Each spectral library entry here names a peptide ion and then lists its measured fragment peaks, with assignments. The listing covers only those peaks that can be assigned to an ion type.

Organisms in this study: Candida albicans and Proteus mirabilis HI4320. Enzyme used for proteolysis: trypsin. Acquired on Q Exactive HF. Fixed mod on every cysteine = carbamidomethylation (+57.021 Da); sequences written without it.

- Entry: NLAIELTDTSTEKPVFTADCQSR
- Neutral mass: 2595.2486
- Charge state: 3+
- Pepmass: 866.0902
228.134 100 (b2)
200.139 92 (a2)
1180.540 85 (y10)
299.171 73 (b3)
550.237 37 (y4)
211.108 24 (b2-NH3)
175.119 23 (y1)
215.139 18 (int LT)
185.130 17 (int LA)
984.423 16 (y8)
314.170 15 (int AIE)
157.134 15 (int LA-CO)
837.349 14 (y7)
282.146 12 (b3-NH3)
736.304 10 (y6)
243.135 9 (int IE)
271.176 9 (a3)
197.129 9 (int PV)
665.264 8 (y5)
542.244 8 (y9++)
217.083 7 (int TD)
1539.718 7 (y13 isotope)
1538.708 6 (y13)
281.160 6 (b3-H2O)
$$$$
Certainty: 0.99

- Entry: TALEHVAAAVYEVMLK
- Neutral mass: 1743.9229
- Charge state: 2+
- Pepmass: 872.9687
136.076 100 (Y immonium)
147.113 100 (y1)
552.277 99 (b5)
129.103 82 (y1-H2O)
963.525 82 (b10)
391.239 67 (y3)
260.197 58 (y2)
524.283 57 (a5)
173.092 52 (b2)
864.453 47 (b9)
1094.584 46 (y10)
$$$$
Certainty: 0.99

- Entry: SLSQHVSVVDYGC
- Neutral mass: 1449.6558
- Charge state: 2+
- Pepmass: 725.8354
179.049 100 (y1)
236.070 68 (y2)
136.076 64 (Y immonium)
553.272 34 (b5)
652.345 34 (b6)
173.129 22 (a2)
820.424 20 (b8-H2O)
525.280 18 (a5)
133.044 17 (C(cam) immonium)
739.370 17 (b7)
721.362 15 (b7-H2O)
624.347 12 (a6)
183.113 12 (b2-H2O)
201.124 10 (b2)
838.446 10 (b8)
218.059 9 (y2-H2O)
$$$$
Certainty: 0.98